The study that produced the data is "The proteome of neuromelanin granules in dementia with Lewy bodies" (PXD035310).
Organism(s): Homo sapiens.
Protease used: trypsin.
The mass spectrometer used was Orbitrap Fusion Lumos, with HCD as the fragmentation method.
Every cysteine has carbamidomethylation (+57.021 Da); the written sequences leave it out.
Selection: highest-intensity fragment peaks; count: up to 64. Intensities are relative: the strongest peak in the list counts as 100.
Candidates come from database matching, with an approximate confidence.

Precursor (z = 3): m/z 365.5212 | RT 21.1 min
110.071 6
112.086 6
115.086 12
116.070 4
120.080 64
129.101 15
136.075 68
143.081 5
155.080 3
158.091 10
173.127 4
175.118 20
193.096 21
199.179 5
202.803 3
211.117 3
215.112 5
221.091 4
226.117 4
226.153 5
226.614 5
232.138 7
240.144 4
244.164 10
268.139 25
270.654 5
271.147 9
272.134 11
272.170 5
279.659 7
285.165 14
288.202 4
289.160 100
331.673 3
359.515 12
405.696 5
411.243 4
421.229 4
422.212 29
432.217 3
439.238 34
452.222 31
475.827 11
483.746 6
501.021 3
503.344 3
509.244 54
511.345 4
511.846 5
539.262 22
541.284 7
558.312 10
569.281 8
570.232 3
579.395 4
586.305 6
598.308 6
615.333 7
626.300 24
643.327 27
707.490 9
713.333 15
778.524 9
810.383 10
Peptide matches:
- QRPGFGYGGR (confidence 99%)
Elemental formula: C48H71N17O13
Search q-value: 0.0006
Protein: Myelin basic protein (MBP, P02686)
Measured neutral mass: 1093.542 Da
Termini: one end was not made by the enzyme
Stretches of unproven order: none
Fragment annotation:
110.071 6 unassigned
112.086 6 Imm-R-17
115.086 12 unassigned
116.070 4 unassigned
120.080 64 Imm-F
129.101 15 unassigned
136.075 68 Imm-Y
143.081 5 unassigned
155.080 3 int. PG
158.091 10 y(1)-17
173.127 4 unassigned
175.118 20 y(1)
193.096 21 int. GY-28
199.179 5 unassigned
202.803 3 unassigned
211.117 3 b(4)-18^2
215.112 5 y(2)-17
221.091 4 int. GY
226.117 4 unassigned
226.153 5 unassigned
226.614 5 y(4)^2
232.138 7 y(2)
240.144 4 unassigned
244.164 10 unassigned
268.139 25 b(2)-17
270.654 5 unassigned
271.147 9 unassigned
272.134 11 y(3)-17
272.170 5 unassigned
279.659 7 unassigned
285.165 14 b(2)
288.202 4 unassigned
289.160 100 y(3)
331.673 3 unassigned
359.515 12 parent-18^3
405.696 5 y(8)^2
411.243 4 a(4)
421.229 4 b(4)-18
422.212 29 b(4)-17
432.217 3 unassigned
439.238 34 b(4)
452.222 31 y(4)
475.827 11 unassigned
483.746 6 y(9)^2
501.021 3 unassigned
503.344 3 unassigned
509.244 54 y(5)
511.345 4 unassigned
511.846 5 unassigned
539.262 22 unassigned
541.284 7 unassigned
558.312 10 a(5)
569.281 8 b(5)-17
570.232 3 unassigned
579.395 4 unassigned
586.305 6 b(5)
598.308 6 unassigned
615.333 7 a(6)
626.300 24 b(6)-17
643.327 27 b(6)
707.490 9 unassigned
713.333 15 y(7)
778.524 9 unassigned
810.383 10 y(8)